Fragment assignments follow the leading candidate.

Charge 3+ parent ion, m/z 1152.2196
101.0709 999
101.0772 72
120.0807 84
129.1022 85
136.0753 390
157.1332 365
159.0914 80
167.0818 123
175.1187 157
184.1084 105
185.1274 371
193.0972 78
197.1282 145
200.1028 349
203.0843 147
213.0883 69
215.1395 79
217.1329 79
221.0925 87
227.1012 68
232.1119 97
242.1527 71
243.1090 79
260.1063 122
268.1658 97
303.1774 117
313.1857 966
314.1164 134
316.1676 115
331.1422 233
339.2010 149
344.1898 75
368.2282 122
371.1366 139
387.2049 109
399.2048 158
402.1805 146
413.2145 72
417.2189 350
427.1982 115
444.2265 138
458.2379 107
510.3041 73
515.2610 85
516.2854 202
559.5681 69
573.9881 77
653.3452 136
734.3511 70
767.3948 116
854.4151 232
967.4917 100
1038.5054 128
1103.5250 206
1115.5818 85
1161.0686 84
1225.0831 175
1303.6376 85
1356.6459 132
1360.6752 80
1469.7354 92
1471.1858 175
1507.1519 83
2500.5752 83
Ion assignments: Imm-Q at 101.0709 | Imm-F at 120.0807 | Imm-Y at 136.0753 | a2 at 157.1332 | y1 at 175.1187 | b2 at 185.1274 | GY-CO internal at 193.0972 | AQ internal at 200.1028 | MA internal at 203.0843 | GY internal at 221.0925 | QM-CO internal at 232.1119 | NQ internal at 243.1090 | QM internal at 260.1063 | y2 at 303.1774 | b3 at 313.1857 | AQM internal at 331.1422 | y3-H2O at 399.2048 | AQMA internal at 402.1805 | y3 at 417.2189 | b4-NH3 at 427.1982 | b4 at 444.2265 | b5 at 515.2610 | y4 at 516.2854 | y5 at 653.3452 | y6 at 767.3948 | y7 at 854.4151 | y8 at 967.4917 | y18++ at 1038.5054 | y21++ at 1225.0831 | y24++ at 1360.6752 | y12 at 1469.7354
Proposed peptides:
1) LAQMAGYDGVEIMGSEGYLLNQFLSNHVNQR (high, 99%)
Mods: none
Precursor error: -2.2 ppm
Explained intensity: 68%
Observed mass: 3453.637 Da
Order not shown by the fragments: L1-A2, G6-Y7, D8-V10, E11-M13, G14-L19, L20-F23

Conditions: Proteins were subjected to digestion with trypsin. Instrument: Q Exactive; fragmentation: HCD.